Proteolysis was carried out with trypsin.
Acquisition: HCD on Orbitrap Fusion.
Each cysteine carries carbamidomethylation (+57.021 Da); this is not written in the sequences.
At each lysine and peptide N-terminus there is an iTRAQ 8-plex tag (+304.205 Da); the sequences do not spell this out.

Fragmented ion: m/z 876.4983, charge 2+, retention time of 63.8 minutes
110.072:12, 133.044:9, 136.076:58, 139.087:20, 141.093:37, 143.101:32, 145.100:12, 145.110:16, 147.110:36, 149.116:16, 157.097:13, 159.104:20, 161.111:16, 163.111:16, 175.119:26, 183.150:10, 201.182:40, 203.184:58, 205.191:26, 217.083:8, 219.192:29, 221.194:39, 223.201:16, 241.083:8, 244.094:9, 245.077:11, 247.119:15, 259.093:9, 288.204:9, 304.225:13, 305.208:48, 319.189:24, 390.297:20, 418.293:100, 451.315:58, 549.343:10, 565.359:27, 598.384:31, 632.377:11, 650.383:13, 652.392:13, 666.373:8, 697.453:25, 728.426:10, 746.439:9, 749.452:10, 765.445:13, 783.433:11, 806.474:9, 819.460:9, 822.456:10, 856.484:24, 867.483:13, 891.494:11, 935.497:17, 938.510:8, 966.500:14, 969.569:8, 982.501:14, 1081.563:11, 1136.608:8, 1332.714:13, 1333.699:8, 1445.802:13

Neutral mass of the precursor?
In daltons, 1750.982, from (m/z − 1.00728) × 2.

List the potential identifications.
IFYQIMSNK
Confidence: 0.99

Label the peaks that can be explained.
136.076 Y immonium; 390.297 a1+; 418.293 b1+; 451.315 y1+; 565.359 b2+; 652.392 y3+; 728.426 b3+; 783.433 y4+; 856.484 b4+; 867.483 precursor-H2O++; 969.569 b5+